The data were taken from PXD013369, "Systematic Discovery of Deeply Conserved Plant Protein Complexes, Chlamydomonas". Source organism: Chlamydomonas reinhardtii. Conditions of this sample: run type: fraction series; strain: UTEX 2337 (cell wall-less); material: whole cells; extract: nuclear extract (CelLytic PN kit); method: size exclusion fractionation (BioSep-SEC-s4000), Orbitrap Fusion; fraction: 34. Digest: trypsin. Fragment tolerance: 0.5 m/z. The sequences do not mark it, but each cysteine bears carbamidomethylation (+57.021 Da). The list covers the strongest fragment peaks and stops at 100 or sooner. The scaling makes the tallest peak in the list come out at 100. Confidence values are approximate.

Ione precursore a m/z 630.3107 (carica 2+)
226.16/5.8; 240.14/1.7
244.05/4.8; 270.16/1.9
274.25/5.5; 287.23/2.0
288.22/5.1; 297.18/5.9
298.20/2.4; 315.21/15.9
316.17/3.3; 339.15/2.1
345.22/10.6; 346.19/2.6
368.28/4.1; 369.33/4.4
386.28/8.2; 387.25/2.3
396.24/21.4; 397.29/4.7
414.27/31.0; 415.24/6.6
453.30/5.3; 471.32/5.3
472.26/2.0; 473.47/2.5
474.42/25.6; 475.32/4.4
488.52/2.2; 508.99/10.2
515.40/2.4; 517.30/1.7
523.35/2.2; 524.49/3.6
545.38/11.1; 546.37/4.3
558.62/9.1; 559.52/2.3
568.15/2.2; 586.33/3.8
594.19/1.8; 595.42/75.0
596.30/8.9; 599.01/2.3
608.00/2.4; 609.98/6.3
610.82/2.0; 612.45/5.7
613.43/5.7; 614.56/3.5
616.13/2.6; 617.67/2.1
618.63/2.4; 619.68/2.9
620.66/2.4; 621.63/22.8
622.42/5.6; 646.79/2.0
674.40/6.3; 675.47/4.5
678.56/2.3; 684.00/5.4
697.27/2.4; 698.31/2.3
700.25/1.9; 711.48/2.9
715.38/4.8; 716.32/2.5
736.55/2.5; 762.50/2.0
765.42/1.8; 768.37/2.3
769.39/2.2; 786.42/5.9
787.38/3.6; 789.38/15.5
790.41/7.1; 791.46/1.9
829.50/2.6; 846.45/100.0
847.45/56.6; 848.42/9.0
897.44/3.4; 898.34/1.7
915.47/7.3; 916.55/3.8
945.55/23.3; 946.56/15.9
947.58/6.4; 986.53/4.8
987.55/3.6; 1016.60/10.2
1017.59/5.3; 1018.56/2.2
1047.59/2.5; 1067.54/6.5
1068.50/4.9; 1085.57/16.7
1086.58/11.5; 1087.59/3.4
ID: GSVAVGDEAEAVR, 99%
Mods: none
Elemental formula: C51H86N16O21
Error: -6.7 ppm
Explained intensity: 68%
Backbone bonds with an ion: 11 of 12
Order not fixed by the main ion series: G1-S2
Fragment matches:
  226.16 b3-H2O
  274.25 y2
  287.23 a4
  297.18 b4-H2O
  315.21 b4
  345.22 y3
  386.28 a5
  396.24 b5-H2O
  414.27 b5
  415.24 b5 isotope
  453.30 b6-H2O
  471.32 b6
  472.26 b6 isotope
  474.42 y4
  475.32 y4 isotope
  508.99 y10²⁺
  545.38 y5
  546.37 y5 isotope
  558.62 y11²⁺
  586.33 b7
  621.63 prec-H2O²⁺
  674.40 y6
  715.38 b8
  716.32 b8 isotope
  768.37 b9-H2O
  786.42 b9
  787.38 b9 isotope
  789.38 y7
  790.41 y7 isotope
  846.45 y8
  847.45 y8 isotope
  897.44 b10-H2O
  898.34 b10-H2O isotope
  915.47 b10
  916.55 b10 isotope
  945.55 y9
  946.56 y9 isotope
  986.53 b11
  987.55 b11 isotope
  1016.60 y10
  1017.59 y10 isotope
  1067.54 b12-H2O
  1068.50 b12-H2O isotope
  1085.57 b12
  1086.58 b12 isotope